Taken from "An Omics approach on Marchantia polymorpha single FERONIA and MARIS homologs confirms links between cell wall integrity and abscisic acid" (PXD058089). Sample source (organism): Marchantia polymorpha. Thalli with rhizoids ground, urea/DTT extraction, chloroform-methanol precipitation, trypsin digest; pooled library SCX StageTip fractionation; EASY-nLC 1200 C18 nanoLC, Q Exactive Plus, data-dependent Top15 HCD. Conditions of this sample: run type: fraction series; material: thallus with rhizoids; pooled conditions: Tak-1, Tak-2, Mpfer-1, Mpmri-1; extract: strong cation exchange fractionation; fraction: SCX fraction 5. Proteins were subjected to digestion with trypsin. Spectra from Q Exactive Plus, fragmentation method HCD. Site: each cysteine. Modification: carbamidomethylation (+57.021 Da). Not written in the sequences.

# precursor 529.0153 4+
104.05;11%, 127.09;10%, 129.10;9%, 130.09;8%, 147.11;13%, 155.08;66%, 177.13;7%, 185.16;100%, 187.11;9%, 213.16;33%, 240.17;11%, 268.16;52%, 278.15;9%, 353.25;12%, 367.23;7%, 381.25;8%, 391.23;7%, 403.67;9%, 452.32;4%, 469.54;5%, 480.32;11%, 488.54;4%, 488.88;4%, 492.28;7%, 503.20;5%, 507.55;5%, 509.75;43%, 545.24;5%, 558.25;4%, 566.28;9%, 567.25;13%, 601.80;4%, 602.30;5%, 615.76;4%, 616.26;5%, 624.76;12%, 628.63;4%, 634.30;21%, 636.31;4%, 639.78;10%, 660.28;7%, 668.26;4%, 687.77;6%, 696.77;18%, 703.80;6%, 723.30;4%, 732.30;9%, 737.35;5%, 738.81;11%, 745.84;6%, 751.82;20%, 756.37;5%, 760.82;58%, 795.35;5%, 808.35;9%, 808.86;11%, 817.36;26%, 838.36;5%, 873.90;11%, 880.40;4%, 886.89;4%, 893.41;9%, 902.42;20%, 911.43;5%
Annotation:
104.05 Imm-M
127.09 internal-PG-28
129.10 y1-18
130.09 y1-17
147.11 y1
155.08 internal-PG
185.16 a2
213.16 b2
268.16 internal-LPG
278.15 y2
367.23 b4
381.25 internal-LPGL
391.23 y3
452.32 a5
480.32 b5
492.28 y4
615.76 y11-18(2+)
616.26 y11-17(2+)
624.76 y11(2+)
660.28 y12(2+)
703.80 y13(2+)
723.30 y14-18(2+)
732.30 y14(2+)
737.35 y6
751.82 y15-18(2+)
760.82 y15(2+)
808.35 y16-18(2+)
808.86 y16-17(2+)
817.36 y16(2+)
873.90 y17(2+)
893.41 y8-18
902.42 y18(2+)
911.43 y8
Likeliest peptide: VLPGLIGGSADLASSNMTLMK + a calcium ion in place of two protons (+37.947 Da) (site open) (confidence 90%)
Protein: transketolase (AXG93_3340s1130, A0A176VV86)
Location: 583-603
Organism: Marchantia polymorpha